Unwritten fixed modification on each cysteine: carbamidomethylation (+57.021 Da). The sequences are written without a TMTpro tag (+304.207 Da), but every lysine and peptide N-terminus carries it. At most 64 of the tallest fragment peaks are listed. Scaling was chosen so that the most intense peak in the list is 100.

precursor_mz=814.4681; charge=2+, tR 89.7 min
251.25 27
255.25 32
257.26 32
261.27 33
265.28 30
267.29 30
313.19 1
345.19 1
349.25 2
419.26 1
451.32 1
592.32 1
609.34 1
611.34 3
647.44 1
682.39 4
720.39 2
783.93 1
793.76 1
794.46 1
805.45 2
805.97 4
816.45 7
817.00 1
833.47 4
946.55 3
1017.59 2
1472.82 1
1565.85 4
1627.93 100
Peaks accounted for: 451.32 is y_1 | 592.32 is b_3 | 611.34 is y_2 | 682.39 is y_3 | 720.39 is b_4 | 805.45 is parent-H2O(2+) | 816.45 is b_5-NH3 | 833.47 is b_5 | 946.55 is b_6 | 1017.59 is b_7 | 1627.93 is parent
Proposed peptides:
1. AESQLLACK	0.90
PTMs: only the fixed ones; Formula: C58[13C]14H124N14[15N]4O21S; Monoisotopic mass: 1626.9260 Da; Explained intensity: 39%; Bond coverage: 6 of 8; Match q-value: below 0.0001; Measured neutral mass: 1626.922 Da; Residues the ladder does not order: A1-S3

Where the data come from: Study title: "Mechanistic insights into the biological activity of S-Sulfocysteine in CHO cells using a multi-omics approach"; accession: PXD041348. The sample under study is from Cricetulus griseus. Sample conditions: run type: fraction series; strain: CHO-K1 GS; material: cells; extract: tryptic peptides, high pH reversed-phase fraction; fraction: fraction 3. Proteins were digested with trypsin. MS instrument: timsTOF Pro.